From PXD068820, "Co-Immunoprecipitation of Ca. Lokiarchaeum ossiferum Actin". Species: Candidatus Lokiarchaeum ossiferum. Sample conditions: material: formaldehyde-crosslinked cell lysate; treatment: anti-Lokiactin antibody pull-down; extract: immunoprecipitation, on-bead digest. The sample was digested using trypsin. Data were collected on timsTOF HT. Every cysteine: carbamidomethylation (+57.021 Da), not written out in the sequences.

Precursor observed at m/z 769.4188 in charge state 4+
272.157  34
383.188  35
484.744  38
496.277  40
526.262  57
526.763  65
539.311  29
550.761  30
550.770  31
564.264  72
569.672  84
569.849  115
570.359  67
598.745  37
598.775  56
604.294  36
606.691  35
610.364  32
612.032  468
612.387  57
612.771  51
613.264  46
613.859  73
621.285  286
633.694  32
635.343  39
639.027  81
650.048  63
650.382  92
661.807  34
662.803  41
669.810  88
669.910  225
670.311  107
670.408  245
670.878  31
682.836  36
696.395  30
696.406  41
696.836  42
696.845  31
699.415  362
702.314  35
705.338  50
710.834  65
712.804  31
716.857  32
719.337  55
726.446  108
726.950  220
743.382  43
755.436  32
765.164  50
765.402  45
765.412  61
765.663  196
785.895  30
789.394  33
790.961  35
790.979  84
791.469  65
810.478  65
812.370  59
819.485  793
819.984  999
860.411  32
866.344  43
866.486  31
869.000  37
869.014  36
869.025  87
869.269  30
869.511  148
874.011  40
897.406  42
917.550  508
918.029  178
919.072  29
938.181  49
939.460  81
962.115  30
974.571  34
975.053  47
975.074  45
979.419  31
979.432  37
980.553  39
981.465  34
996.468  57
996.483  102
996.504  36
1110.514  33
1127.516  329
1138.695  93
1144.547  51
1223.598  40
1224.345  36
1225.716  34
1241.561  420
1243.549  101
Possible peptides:
1. VYLRDEYGMNPVGEILSPTLKPELGRK, probability 0.99
Precursor error: +6.2 ppm
Backbone bonds with an ion: 13 of 26
Protein match: 50S ribosomal protein L3 (NEF87_002719, A0ABY6HSF2)
Fragment matches: 496.277 = internal PVGEI; 564.264 = b9++; 569.849 = y10++; 612.032 = y17+++; 612.771 = b10-NH3++; 621.285 = b10++; 650.048 = y18+++; 650.382 = y18+++ 13C; 669.810 = b11++; 669.910 = y12++; 670.311 = b11++ 13C; 670.408 = y12++ 13C; 699.415 = y6; 710.834 = b12-NH3++; 719.337 = b12++; 726.446 = y13++; 765.164 = p-NH3++++; 765.412 = p-NH3++++ 13C; 765.663 = p-NH3++++ 13C2; 790.979 = y14++; 810.478 = y7-NH3; 812.370 = b14++; 819.485 = y15++; 819.984 = y15++ 13C; 860.411 = b15-NH3++; 869.014 = y16++; 917.550 = y17++; 938.181 = y25+++; 939.460 = b7; 974.571 = y18++; 975.074 = y18++ 13C; 996.483 = b8; 1110.514 = b9-NH3; 1127.516 = b9; 1138.695 = y10; 1225.716 = y11; 1241.561 = b10